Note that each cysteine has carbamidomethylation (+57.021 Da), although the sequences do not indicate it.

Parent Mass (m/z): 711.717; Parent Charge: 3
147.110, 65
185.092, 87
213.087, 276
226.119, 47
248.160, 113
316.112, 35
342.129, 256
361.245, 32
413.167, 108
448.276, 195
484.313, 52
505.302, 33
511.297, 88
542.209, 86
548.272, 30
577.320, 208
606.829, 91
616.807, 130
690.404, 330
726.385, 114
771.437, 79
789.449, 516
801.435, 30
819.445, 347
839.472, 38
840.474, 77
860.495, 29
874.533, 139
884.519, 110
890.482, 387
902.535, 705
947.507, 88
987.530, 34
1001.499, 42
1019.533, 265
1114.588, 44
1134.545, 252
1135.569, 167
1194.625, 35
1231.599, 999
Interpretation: KLLEFTGIPDEAEIESLTK (0.99)
Mods: none
Chemical formula: C96H157N21O33
Matched intensity: 83%
Bond coverage: 12 of 18
From protein: MIF4G domain-containing protein (SMACR_02142, A0A8S8ZRA9)
Position in protein: 1178-1196
Species: Sordaria macrospora
Stretches of unproven order: K1-E4, F5-G7, T18-K19
Peaks accounted for: internal-PD-CO 185.092, internal-PD 213.087, y2 248.160, internal-DEA 316.112, internal-PDE 342.129, y3 361.245, internal-PDEA 413.167, y4 448.276, b4 484.313, internal-PDEAE 542.209, y5 577.320, y6 690.404, b7-H2O 771.437, b7 789.449, y7-H2O 801.435, y7 819.445, a8 874.533, b8-H2O 884.519, y8 890.482, b8 902.535, y9 1019.533, y10 1134.545, y11 1231.599

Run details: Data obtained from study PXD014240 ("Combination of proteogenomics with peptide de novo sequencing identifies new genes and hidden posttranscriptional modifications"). Species: Sordaria macrospora. Recorded for this sample: strain: R19027 (wild type); genotype: wild type; genome: PRJNA391581; material: mycelium; time: 7 days; medium: BMM liquid medium; method: trypsin digestion, pH 8. Enzyme used for proteolysis: trypsin.